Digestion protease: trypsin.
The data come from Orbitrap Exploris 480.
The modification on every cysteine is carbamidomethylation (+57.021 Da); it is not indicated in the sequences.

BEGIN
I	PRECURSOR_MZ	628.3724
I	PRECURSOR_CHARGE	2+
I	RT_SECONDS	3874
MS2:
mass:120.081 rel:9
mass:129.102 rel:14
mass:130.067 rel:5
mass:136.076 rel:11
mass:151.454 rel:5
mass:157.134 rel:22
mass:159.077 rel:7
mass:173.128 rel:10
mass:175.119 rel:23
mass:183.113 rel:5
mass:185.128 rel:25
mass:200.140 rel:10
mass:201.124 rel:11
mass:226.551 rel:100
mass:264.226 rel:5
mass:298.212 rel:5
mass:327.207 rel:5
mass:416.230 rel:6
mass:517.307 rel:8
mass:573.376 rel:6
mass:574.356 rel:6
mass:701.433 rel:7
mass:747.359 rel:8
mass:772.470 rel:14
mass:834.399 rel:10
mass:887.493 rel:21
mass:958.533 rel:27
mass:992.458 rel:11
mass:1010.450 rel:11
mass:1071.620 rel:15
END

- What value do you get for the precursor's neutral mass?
  That works out to 1254.730 Da: (m/z − 1.00728) × 2.

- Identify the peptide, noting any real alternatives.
  1. LALADAQTLAIR (confident)

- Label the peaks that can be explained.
  157.134 a(2); 175.119 y(1); 185.128 b(2); 298.212 b(3); 573.376 y(5); 701.433 y(6); 772.470 y(7); 887.493 y(8); 958.533 y(9); 1071.620 y(10)

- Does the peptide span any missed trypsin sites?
  Zero missed sites.